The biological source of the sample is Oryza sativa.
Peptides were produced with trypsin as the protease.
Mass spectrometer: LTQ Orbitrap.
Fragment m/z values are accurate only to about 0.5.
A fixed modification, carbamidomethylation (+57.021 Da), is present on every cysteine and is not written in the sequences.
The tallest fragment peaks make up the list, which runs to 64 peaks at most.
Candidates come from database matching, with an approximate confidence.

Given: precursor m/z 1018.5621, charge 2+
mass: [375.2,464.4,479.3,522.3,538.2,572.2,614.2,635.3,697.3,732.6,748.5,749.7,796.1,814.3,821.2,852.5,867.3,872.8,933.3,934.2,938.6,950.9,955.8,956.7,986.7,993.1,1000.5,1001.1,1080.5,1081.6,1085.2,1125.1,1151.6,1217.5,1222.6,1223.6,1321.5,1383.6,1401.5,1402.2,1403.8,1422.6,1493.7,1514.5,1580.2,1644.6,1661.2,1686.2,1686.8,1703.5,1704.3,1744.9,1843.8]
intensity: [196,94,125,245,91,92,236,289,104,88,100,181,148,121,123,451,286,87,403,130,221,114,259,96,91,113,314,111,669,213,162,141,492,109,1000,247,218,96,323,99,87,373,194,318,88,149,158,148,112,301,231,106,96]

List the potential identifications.
GM[Oxidation]GAPLATVAAFNALLFTVR
Estimated confidence: 0.99

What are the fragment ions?
375.2 y(3), 522.3 y(4), 635.3 y(5), 748.5 y(6), 933.3 y(8), 1080.5 y(9), 1151.6 y(10), 1222.6 y(11), 1321.5 y(12), 1422.6 y(13), 1493.7 y(14), 852.5 y(16)^2+, 614.2 b(7), 814.3 b(9), 1217.5 b(13), 1401.5 b(15), 1514.5 b(16), 1686.8 y(16)-NH3, 697.3 b(8)-H2O, 867.3 b(10)-H2O, 1383.6 b(15)-H2O, 1644.6 b(17)-NH3, 1744.9 b(18)-H2O, 1843.8 b(19)-H2O, 934.2 y(8) M+1, 1081.6 y(9) M+1, 1223.6 y(11) M+1